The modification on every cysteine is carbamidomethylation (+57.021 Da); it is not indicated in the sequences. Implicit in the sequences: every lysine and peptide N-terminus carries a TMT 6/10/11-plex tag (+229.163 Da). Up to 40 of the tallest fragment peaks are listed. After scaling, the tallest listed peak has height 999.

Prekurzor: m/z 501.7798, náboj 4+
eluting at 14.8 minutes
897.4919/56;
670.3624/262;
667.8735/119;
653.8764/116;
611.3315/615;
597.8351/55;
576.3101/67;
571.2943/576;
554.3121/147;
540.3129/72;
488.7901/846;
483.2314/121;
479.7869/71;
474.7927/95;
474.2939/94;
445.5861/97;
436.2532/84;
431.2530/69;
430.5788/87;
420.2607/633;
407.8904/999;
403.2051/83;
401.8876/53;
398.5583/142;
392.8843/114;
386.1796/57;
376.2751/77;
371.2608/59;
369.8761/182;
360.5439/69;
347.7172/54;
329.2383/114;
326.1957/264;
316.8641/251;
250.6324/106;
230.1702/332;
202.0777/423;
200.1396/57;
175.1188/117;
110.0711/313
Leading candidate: HKDHMNLVAPNNR
Match confidence: very strong, 99%
Monoisotopic mass: 2003.0889 Da | Precursor mass error: +0.6 ppm | Matched intensity: 74% | Bond coverage: 9 of 12 | Order not fixed by the main ion series: H1-D3
Marked peaks:
ion	m/z
y1	175.1188
y3	403.2051
y4^2+	250.6324
y5	571.2943
y6	670.3624
y8	897.4919
b3^2+	420.2607
b4^2+	488.7901
b4^3+	326.1957
b5^2+	554.3121
b5^3+	369.8761
b6^2+	611.3315
b6^3+	407.8904
b7^2+	667.8735
b7^3+	445.5861
y3-17	386.1796
y4-17	483.2314
b4-18^2+	479.7869
immonium H	110.0711
intact tag	230.1702

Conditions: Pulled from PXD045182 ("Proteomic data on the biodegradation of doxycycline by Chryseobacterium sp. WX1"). In terms of species, the sample is from Chryseobacterium sp. P567. Proteins were cut into peptides with trypsin. Mass spectrometer Orbitrap Exploris 480, fragmentation HCD.